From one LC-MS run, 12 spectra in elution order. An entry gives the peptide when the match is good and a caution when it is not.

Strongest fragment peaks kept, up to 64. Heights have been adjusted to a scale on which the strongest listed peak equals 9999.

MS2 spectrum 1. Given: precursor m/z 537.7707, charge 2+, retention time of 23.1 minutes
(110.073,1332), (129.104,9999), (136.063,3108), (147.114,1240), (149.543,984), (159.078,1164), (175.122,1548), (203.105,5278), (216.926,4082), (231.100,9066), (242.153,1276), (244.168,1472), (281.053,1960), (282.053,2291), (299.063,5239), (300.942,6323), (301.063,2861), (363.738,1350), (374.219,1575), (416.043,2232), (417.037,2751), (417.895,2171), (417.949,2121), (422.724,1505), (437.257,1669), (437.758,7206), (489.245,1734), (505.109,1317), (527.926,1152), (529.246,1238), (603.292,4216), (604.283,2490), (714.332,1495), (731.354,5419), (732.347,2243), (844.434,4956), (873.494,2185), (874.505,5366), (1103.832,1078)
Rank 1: TEIQNDAQR
Est. probability: 98%
Measured neutral mass: 1073.527 Da
Order not shown by the fragments: T1-E2, A7-Q8
Peak identities: [(175.122, "y1"), (374.219, "y3"), (489.245, "y4"), (603.292, "y5"), (731.354, "y6"), (844.434, "y7"), (422.724, "y7 2+"), (231.100, "b2"), (714.332, "y6-NH3"), (203.105, "a2"), (529.246, "precursor-NH3 2+")]

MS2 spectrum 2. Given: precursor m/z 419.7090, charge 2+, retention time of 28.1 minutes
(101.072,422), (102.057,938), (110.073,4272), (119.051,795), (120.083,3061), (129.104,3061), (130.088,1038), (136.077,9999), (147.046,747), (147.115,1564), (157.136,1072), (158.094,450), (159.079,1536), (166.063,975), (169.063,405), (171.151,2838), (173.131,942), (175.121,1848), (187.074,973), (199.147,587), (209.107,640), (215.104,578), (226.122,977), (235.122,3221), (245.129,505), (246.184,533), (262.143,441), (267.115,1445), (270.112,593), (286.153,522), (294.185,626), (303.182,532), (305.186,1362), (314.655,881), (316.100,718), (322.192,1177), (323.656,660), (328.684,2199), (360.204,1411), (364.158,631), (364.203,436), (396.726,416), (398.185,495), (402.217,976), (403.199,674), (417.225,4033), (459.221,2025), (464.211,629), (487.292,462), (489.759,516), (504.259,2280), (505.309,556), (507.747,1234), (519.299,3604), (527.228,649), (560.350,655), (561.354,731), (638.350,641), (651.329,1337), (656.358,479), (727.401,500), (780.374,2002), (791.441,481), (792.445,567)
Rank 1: no confident match
Measured neutral mass: 837.403 Da

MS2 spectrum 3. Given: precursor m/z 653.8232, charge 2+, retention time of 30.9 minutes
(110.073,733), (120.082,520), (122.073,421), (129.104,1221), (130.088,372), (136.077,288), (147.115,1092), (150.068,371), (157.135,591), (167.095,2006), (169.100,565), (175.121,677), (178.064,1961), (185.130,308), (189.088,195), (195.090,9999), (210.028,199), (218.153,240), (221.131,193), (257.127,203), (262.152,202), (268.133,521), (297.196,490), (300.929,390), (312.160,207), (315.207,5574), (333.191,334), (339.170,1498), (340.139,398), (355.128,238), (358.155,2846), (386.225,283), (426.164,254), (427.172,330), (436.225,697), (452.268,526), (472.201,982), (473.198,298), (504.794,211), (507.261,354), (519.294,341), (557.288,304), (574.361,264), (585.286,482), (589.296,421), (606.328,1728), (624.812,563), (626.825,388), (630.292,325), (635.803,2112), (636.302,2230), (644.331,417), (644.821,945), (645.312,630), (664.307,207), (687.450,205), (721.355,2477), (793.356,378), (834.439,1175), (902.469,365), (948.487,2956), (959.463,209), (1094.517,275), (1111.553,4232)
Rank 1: unassigned
Measured neutral mass: 1305.632 Da

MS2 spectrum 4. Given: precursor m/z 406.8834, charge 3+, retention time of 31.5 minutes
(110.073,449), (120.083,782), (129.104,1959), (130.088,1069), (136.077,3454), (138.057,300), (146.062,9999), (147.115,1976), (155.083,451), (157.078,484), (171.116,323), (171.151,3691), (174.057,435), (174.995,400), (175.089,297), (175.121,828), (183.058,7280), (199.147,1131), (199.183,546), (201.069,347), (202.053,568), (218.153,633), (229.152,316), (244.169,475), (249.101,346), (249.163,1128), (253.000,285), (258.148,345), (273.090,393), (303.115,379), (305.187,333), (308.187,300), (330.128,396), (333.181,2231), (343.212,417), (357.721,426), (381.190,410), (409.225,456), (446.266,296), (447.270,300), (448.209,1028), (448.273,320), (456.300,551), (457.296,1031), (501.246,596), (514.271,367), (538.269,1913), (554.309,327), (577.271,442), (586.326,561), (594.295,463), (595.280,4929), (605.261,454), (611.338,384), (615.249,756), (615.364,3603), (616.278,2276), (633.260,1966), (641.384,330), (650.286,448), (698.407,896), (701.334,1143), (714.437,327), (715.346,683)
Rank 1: (pyro)-QRTNKQFDAK
Est. probability: 35%
Other contenders: INTIEISDDAK, 5%
Measured neutral mass: 1217.628 Da
Peak identities (first sequence): [(147.115, "y1"), (218.153, "y2"), (333.181, "y3"), (554.309, "y9 2+"), (611.338, "b5"), (501.246, "b8 2+"), (129.104, "y1-H2O"), (130.088, "y1-NH3"), (594.295, "b5-NH3"), (120.083, "F immonium")]

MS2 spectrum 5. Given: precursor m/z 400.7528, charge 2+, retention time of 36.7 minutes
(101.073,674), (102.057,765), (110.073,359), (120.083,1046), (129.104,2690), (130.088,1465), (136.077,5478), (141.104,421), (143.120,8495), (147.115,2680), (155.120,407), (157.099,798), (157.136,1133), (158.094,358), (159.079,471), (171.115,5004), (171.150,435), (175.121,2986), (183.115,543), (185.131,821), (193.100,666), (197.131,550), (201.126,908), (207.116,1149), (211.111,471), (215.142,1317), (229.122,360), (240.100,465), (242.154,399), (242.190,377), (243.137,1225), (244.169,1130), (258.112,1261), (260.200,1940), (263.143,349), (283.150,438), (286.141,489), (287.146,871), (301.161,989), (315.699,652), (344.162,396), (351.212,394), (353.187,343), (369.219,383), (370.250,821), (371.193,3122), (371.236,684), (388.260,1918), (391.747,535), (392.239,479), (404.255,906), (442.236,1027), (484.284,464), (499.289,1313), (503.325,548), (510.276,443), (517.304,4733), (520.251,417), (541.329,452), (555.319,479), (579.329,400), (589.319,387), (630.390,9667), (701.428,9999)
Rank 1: VAIEQLK
Est. probability: 95%
Measured neutral mass: 799.491 Da
Order not shown by the fragments: none
Peak identities: [(147.115, "y1"), (260.200, "y2"), (388.260, "y3"), (517.304, "y4"), (630.390, "y5"), (315.699, "y5 2+"), (701.428, "y6"), (171.115, "b2"), (129.104, "y1-H2O"), (130.088, "y1-NH3"), (242.190, "y2-H2O"), (370.250, "y3-H2O"), (371.236, "y3-NH3"), (499.289, "y4-H2O"), (143.120, "a2"), (391.747, "precursor-H2O 2+"), (392.239, "precursor-NH3 2+"), (157.136, "internal-AI-CO"), (185.131, "internal-AI"), (215.142, "internal-IE-CO"), (240.100, "internal-EQ-H2O"), (242.154, "internal-QL"), (243.137, "internal-IE"), (258.112, "internal-EQ"), (442.236, "internal-AIEQ"), (484.284, "internal-IEQL"), (101.073, "Q immonium"), (102.057, "E immonium")]

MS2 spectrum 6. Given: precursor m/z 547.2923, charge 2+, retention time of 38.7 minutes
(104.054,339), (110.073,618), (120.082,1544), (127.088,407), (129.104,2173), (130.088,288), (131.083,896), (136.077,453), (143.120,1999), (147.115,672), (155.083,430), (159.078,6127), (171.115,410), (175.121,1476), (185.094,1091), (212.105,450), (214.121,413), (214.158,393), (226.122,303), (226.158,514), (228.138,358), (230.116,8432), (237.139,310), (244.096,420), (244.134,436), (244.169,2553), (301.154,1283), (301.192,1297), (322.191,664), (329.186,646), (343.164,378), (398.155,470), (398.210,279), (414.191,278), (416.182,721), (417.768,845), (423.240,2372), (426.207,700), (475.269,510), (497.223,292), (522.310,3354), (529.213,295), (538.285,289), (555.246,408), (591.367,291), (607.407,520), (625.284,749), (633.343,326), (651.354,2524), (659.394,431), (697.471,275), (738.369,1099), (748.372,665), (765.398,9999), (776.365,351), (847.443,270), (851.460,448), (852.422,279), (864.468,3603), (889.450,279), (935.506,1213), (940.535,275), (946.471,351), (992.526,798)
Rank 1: TGAVNEVTFR
Est. probability: 90%
Measured neutral mass: 1092.570 Da
Order not shown by the fragments: none
Peak identities: [(175.121, "y1"), (322.191, "y2"), (423.240, "y3"), (522.310, "y4"), (651.354, "y5"), (765.398, "y6"), (864.468, "y7"), (935.506, "y8"), (992.526, "y9"), (159.078, "b2"), (230.116, "b3"), (329.186, "b4"), (633.343, "y5-H2O"), (748.372, "y6-NH3"), (847.443, "y7-NH3"), (212.105, "b3-H2O"), (426.207, "b5-NH3"), (555.246, "b6-NH3"), (131.083, "a2"), (301.192, "a4"), (538.285, "precursor-H2O 2+"), (143.120, "internal-AV-CO"), (171.115, "internal-AV"), (214.121, "internal-VN"), (228.138, "internal-GAV"), (244.096, "internal-NE"), (343.164, "internal-VNE"), (120.082, "F immonium")]

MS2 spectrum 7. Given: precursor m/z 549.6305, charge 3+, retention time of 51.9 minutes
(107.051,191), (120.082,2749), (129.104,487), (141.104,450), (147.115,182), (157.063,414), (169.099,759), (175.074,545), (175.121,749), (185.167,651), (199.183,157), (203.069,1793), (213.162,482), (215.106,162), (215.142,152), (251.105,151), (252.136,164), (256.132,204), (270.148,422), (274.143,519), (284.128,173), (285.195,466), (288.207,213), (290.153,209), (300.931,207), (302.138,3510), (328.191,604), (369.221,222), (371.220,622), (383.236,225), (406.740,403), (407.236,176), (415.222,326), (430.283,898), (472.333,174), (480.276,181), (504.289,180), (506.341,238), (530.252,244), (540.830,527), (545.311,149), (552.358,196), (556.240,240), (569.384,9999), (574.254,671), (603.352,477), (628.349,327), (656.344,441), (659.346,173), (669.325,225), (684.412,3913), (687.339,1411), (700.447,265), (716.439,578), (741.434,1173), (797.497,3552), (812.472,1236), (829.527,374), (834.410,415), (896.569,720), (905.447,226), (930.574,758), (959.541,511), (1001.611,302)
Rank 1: no reliable match
Measured neutral mass: 1645.870 Da

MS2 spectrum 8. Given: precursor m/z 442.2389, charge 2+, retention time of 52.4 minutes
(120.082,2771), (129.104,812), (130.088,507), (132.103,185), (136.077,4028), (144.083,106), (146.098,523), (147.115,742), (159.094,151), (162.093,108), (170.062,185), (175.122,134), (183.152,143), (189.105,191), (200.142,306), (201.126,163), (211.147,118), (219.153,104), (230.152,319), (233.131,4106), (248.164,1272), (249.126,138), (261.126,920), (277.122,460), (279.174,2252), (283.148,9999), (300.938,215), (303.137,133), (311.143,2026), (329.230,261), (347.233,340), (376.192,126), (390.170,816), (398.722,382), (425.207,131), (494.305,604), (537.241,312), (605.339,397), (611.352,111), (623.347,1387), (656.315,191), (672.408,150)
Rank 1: (ac)-M(ox)SIFLSK
Est. probability: 25%
Measured neutral mass: 882.463 Da
Peak identities: [(147.115, "y1"), (347.233, "y3"), (494.305, "y4"), (390.170, "b3"), (537.241, "b4"), (129.104, "y1-H2O"), (130.088, "y1-NH3"), (120.082, "F immonium")]

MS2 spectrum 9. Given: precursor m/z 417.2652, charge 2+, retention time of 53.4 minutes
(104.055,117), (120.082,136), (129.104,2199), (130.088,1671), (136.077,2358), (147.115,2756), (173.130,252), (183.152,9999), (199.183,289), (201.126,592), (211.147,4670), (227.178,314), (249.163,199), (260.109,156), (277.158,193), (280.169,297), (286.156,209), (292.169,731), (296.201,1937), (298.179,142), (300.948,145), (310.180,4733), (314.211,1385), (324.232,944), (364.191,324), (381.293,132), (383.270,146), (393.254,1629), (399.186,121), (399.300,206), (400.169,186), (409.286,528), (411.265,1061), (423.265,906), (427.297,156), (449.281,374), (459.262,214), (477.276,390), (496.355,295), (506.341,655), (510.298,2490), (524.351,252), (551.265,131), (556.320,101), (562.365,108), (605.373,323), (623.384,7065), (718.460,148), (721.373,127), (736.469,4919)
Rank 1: SLLPLYK
Est. probability: 60%
Other contenders: ILSPLYK, 10%
Measured neutral mass: 832.516 Da
Peak identities (first sequence): [(147.115, "y1"), (310.180, "y2"), (423.265, "y3"), (201.126, "b2"), (314.211, "b3"), (411.265, "b4"), (524.351, "b5"), (129.104, "y1-H2O"), (130.088, "y1-NH3"), (292.169, "y2-H2O"), (296.201, "b3-H2O"), (393.254, "b4-H2O"), (506.341, "b5-H2O"), (173.130, "a2"), (383.270, "a4"), (496.355, "a5"), (324.232, "internal-LLP"), (136.077, "Y immonium")]

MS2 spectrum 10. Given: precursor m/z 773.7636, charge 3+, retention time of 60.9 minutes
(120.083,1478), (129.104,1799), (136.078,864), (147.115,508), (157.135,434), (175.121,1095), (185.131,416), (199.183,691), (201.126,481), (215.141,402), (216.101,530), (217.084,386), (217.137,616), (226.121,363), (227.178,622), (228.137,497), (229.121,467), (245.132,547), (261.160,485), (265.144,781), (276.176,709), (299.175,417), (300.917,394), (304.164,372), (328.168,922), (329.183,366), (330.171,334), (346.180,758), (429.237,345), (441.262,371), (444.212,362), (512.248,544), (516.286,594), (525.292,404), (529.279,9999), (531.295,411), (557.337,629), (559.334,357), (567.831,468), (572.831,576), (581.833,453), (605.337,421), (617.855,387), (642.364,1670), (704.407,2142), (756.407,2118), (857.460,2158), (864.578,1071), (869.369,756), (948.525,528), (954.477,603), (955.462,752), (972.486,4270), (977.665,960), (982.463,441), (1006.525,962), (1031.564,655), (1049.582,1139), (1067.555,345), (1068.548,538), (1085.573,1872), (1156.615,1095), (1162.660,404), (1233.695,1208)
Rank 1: not identified
Measured neutral mass: 2318.269 Da

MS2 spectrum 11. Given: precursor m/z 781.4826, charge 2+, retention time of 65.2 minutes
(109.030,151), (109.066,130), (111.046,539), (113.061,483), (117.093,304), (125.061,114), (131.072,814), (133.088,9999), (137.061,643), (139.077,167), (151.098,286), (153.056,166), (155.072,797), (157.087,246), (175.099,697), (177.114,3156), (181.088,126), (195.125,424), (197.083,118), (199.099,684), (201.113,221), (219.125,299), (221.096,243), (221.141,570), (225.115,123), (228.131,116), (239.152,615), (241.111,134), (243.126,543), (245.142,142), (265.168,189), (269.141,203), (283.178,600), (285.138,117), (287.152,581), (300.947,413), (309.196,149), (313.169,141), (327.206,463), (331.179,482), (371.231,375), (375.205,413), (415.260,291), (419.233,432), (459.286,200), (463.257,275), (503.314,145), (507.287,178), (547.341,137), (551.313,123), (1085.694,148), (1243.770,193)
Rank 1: none found
Measured neutral mass: 1560.951 Da

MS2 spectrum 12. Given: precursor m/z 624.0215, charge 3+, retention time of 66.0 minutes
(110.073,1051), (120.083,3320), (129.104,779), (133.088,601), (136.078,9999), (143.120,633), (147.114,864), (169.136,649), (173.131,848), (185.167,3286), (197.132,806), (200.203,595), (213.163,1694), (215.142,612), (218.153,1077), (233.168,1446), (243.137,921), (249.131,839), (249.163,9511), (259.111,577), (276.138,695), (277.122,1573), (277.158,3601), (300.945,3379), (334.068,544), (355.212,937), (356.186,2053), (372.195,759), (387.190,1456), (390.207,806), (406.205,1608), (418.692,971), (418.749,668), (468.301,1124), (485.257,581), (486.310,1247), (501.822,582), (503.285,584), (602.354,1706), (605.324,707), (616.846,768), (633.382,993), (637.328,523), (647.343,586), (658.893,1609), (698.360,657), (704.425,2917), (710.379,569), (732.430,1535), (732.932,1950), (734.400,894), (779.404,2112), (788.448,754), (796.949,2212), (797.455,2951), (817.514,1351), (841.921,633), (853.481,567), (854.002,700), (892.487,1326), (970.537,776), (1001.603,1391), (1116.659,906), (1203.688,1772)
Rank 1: no reliable match
Measured neutral mass: 1869.043 Da

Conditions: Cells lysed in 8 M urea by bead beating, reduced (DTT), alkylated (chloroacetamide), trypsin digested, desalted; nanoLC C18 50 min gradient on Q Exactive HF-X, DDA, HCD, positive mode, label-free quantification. Conditions of this sample: material: bacterial cells; medium: meat simulation medium; time: exponential growth phase. Digest: trypsin. The instrument was Q Exactive HF-X, and the fragmentation method was HCD.